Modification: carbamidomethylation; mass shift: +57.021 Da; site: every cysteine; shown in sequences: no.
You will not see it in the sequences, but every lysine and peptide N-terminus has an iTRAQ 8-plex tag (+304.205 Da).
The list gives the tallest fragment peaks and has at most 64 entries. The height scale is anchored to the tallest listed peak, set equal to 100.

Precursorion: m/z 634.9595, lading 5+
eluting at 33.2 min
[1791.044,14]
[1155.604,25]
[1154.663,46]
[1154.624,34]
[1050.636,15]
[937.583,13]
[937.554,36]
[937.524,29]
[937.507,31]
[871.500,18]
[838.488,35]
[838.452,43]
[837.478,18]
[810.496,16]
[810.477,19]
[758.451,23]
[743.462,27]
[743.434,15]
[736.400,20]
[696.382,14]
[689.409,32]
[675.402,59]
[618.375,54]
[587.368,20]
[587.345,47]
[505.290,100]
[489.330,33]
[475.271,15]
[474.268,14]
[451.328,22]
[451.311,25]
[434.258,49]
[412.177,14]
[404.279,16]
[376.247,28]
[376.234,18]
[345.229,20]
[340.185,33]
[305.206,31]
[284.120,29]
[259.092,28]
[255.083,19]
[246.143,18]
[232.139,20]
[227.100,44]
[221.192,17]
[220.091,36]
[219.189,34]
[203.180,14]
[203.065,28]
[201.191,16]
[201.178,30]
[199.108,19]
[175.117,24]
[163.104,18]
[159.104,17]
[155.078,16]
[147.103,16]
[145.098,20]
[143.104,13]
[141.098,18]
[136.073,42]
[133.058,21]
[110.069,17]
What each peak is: y1 +R = 175.117; y3 +VA = 345.229; y4 +E = 474.268; y5 +I = 587.345; y7 +GV = 743.434; y8 +Q = 871.500; y11 +PGE = 1154.624; b1 +E = 434.258; b2 +A = 505.290; b3 +L = 618.375; b4 +A = 689.409; b11 = 1791.044; internal PEI = 340.185
Leading candidate: EALASVEQKPEIIPGEQGVIEVAR
P(correct): 99%
Alternative assignments: none in contention
Error: -6.2 ppm; Matched intensity: 27%; Bonds covered: 12 of 23; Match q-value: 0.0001; Protein match: 1-deoxy-D-xylulose-5-phosphate reductoisomerase (Ahy_A01g001970, A0A445EQ23); Residues: 142-165; Species: Arachis hypogaea; Neutral mass: 3169.761 Da; Residues whose order the peaks leave open: S5-E11, P14-E16, G18-V19, V22-A23

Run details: The material is from Arachis hypogaea. Experimental condition: run type: fraction series; material: shell; extract: high-pH reversed-phase peptide fraction; itraq channels: mixed treatment conditions. The enzyme used for digestion was trypsin. Mass spectrometer: TripleTOF 5600.